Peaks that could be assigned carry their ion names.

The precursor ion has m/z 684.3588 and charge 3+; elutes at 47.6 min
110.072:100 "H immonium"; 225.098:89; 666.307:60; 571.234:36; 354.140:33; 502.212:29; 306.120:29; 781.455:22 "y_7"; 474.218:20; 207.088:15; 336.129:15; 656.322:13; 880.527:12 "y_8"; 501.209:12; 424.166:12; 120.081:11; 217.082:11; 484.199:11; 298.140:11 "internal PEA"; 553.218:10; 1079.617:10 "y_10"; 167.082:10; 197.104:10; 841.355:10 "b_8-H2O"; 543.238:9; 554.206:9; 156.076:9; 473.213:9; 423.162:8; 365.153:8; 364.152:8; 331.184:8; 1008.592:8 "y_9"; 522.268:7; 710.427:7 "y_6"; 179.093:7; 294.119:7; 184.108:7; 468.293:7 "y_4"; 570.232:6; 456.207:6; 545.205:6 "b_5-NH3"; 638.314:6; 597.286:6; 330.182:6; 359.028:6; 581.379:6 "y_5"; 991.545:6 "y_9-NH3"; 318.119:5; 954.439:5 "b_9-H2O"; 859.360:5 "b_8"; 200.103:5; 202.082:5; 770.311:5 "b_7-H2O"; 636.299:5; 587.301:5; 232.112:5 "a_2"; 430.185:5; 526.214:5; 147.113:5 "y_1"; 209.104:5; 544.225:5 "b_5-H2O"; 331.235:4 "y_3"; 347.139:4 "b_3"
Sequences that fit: {"QMSNTPEALAQVAELHALK": "99%"}
Explained intensity: 29%
Bonds covered: 11 of 18
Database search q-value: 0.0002

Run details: The digesting enzyme was trypsin. These are HCD spectra acquired on Q Exactive.